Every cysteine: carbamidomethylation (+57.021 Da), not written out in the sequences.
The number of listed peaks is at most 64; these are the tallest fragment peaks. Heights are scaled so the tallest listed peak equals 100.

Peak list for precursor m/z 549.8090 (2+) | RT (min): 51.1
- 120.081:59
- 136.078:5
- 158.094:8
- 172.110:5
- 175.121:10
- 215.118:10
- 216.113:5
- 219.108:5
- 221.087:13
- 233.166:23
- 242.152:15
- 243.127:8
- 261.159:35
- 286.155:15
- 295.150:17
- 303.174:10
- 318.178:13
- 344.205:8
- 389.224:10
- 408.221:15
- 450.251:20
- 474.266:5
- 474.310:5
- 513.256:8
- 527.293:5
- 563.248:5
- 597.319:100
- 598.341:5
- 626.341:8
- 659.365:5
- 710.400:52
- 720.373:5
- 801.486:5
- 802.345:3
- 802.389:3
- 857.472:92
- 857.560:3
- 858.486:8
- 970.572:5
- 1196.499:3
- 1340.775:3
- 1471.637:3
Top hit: GAIFLFFAGR (very strong)
Mods: none
Molecular formula: C55H79N13O11
Theoretical neutral mass: 1097.6022 Da
Mass error: +1.1 ppm
Share of listed intensity explained: 64%
Residues whose order the peaks leave open: G1-A2, A8-G9
Ions assigned: y(1) at 175.121 | y(3) at 303.174 | y(4) at 450.251 | y(5) at 597.319 | y(6) at 710.400 | y(7) at 857.472 | y(8) at 970.572 | b(3) at 242.152 | b(4) at 389.224 | y(1)-NH3 at 158.094 | y(2)-NH3 at 215.118 | y(3)-NH3 at 286.155 | immonium F at 120.081

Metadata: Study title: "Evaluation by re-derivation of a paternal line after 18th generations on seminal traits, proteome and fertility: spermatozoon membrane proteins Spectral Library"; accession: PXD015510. Species sampled: Oryctolagus cuniculus cuniculus. Pooled sperm membrane protein extracts resolved by 1D SDS-PAGE, 5 gel slices in-gel trypsin digested; nanoLC C18 30-min gradient on TripleTOF 5600, data-dependent acquisition for SWATH spectral library. The sample: strain: paternal line R; material: spermatozoa. The proteins were cleaved with trypsin. The peptides were measured on TripleTOF 5600.